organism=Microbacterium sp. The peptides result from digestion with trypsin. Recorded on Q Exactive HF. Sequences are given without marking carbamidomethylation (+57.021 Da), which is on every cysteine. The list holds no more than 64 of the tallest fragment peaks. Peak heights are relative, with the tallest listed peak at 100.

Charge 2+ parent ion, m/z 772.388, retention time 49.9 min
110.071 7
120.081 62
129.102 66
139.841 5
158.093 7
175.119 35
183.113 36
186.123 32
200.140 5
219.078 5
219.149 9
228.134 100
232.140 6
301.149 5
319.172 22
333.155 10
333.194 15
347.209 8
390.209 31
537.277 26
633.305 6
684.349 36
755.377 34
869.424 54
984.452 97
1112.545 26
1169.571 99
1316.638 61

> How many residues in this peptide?
15 amino acid residues.

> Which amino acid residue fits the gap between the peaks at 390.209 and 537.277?
Difference 147.068, in line with phenylalanine (F) (residue mass 147.068).

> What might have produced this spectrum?
GAVFGKDNAFFASGR (prob. 99%)

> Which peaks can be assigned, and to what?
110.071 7 none
120.081 62 imm F
129.102 66 none
139.841 5 none
158.093 7 y1-NH3
175.119 35 y1
183.113 36 none
186.123 32 internal GK
200.140 5 a3
219.078 5 none
219.149 9 none
228.134 100 b3
232.140 6 y2
301.149 5 internal GKD
319.172 22 y3
333.155 10 internal NAF
333.194 15 internal FGK
347.209 8 none
390.209 31 y4
537.277 26 y5
633.305 6 none
684.349 36 y6
755.377 34 y7
869.424 54 y8
984.452 97 y9
1112.545 26 y10
1169.571 99 y11
1316.638 61 y12

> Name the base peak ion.
The peak at m/z 228.134 is b3: the first 3 residues (GAV), charge 1+.

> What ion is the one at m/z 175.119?
Assignment for m/z 175.119: y1, i.e. the last residue (R), charge 1+.

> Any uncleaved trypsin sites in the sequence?
The enzyme failed to cut after K6, giving a count of 1.

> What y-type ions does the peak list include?
y1, y2, y3, y4, y5, y6, y7, y8, y9, y10, y11 and y12.